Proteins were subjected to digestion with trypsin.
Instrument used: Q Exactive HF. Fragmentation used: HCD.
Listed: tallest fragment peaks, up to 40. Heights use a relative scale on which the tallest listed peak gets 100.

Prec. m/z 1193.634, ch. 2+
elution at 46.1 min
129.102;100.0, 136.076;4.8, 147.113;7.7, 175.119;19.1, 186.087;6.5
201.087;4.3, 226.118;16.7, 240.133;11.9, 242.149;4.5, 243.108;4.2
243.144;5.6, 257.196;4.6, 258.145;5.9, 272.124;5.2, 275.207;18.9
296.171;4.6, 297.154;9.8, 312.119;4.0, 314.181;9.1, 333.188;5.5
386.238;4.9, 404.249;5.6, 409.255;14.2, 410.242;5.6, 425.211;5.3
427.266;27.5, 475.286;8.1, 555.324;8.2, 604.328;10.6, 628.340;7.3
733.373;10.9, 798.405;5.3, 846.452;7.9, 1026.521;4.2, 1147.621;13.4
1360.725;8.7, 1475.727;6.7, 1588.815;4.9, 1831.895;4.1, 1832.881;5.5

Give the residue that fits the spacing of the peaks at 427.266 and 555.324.
Peak-to-peak difference 128.058; matches glutamine (Q), residue mass 128.059.

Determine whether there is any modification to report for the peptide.
The answer is no.

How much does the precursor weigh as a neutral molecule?
The value is 2385.253 Da, the product of (m/z − 1.00728) and 2.

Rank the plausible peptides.
ANKLQNELDNVSTLLEEAEKK (prob. 90%)

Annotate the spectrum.
129.102 = y(1)-H2O; 427.266 = b(4); 275.207 = y(2); 409.255 = b(4)-H2O; 1147.621 = y(10); 240.133 = internal EK-H2O; 733.373 = y(6); 604.328 = y(5); 297.154 = b(3)-NH3; 314.181 = b(3); 1360.725 = y(12); 555.324 = b(5); 475.286 = y(4); 846.452 = y(7); 147.113 = y(1); 186.087 = b(2); 258.145 = internal EK; 410.242 = b(4)-NH3; 404.249 = y(3); 243.144 = internal NK; 798.405 = b(7); 386.238 = y(3)-H2O; 257.196 = y(2)-H2O; 296.171 = b(3)-H2O; 242.149 = internal LQ; 201.087 = internal EA; 243.108 = internal QN; 1026.521 = b(9)

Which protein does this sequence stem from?
Myosin-10 (Myh10, Q61879), residues 1282 to 1302.

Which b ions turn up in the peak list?
b2, b3, b4, b5, b7 and b9.